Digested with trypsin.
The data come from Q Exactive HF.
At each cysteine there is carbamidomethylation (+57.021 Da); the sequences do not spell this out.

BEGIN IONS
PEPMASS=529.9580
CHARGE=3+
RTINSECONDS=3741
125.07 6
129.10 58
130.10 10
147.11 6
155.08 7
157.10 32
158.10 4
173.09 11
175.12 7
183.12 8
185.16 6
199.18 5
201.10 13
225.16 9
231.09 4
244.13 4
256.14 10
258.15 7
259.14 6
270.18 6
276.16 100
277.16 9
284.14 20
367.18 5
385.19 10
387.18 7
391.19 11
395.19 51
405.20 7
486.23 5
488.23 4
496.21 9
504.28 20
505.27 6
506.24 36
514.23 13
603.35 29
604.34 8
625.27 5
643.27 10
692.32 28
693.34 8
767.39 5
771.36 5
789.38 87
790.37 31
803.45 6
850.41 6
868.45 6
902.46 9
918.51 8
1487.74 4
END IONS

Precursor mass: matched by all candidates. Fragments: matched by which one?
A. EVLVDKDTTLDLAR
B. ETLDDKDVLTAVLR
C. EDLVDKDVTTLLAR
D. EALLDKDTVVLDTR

Choice D, EALLDKDTVVLDTR.

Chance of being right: 99%
Fragment matches: a2 at 173.09, y1 at 175.12, y4-NH3^2 at 244.13, y2-NH3 at 259.14, y2 at 276.16, y3 at 391.19, y4 at 504.28, y5 at 603.35, b7-H2O at 767.39, y7 at 803.45, b8-H2O at 868.45, y8 at 918.51
Probable second peptide in the scan: GVLPWTEEK (2+, m/z 529.78): y1 at 147.11, b2 at 157.10, b3 at 270.18, y3 at 405.20, y4 at 506.24, y5 at 692.32, y6 at 789.38, y7 at 902.46